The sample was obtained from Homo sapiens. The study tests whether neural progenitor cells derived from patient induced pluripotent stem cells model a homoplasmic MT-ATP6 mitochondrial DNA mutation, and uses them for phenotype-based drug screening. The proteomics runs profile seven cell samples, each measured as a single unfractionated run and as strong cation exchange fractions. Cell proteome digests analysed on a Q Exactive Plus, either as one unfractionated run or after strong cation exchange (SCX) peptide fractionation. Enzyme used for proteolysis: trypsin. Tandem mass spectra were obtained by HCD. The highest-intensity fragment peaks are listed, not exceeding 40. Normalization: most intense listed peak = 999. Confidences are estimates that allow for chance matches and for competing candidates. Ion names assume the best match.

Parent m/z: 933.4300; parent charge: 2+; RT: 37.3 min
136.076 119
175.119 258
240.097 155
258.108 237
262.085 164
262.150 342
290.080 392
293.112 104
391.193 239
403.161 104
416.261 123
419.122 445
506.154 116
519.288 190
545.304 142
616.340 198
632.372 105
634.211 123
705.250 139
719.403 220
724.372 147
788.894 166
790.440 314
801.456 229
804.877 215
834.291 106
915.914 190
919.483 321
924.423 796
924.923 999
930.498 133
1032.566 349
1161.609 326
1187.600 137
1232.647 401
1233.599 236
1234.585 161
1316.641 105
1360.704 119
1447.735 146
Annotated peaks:
y1 175.119
a2 262.085
y2 262.150
b2 290.080
y3 391.193
b3 419.122
b4 506.154
y4 519.288
y5 632.372
b5 634.211
b6 705.250
y6 719.403
y13 2+ 724.372
y14 2+ 788.894
y7 790.440
b7 834.291
y8 919.483
p-H2O 2+ 924.423
p-NH3 2+ 924.923
y9 1032.566
y10 1161.609
y11 1232.647
y12 1360.704
y13 1447.735
Peptide: C(+57.02)EESQAELEASLKESR (0.99)
PTMs: carbamidomethylation on C1
Monoisotopic mass: 1864.8473 Da
Mass error: -1.0 ppm
Matched intensity: 73%
Cleavages seen: 14 of 15
Protein: Myosin-3 (MYH3, P11055)
Species: Homo sapiens
Measured neutral mass: 1864.845 Da
Stretches of unproven order: C1-E2